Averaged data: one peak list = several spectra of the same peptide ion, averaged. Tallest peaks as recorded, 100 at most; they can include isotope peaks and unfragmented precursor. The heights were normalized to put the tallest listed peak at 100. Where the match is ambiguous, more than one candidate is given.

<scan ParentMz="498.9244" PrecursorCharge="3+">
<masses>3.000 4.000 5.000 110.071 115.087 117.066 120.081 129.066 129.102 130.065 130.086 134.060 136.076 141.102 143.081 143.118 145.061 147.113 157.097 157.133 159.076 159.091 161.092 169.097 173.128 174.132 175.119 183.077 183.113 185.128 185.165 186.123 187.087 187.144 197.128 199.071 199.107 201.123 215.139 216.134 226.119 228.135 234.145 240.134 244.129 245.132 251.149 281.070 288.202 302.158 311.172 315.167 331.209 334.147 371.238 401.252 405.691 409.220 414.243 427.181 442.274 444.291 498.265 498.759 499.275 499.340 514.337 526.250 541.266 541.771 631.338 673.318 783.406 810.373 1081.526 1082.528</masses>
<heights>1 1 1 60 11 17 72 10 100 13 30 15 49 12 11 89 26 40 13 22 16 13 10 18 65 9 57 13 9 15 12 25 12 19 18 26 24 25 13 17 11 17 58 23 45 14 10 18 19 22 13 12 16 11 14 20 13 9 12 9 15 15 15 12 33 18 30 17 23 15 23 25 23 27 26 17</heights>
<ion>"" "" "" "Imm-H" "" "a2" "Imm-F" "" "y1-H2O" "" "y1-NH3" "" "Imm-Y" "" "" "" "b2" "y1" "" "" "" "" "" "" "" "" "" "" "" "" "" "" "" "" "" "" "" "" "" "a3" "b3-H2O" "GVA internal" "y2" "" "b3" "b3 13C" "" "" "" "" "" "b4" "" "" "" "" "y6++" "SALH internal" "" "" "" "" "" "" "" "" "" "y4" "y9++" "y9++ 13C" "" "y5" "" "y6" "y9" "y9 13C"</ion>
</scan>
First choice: SGVAVSALHFYESK, 99%
Intensity explained: 43%
Bonds covered: 9 of 13
Protein: Redox-sensitive transcriptional activator SoxR (soxR, P0ACS2)
Order not fixed by the main ion series: S1-G2, S6-L8, Y11-E12

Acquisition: Source species: Escherichia coli. The experiment used HCD for fragmentation.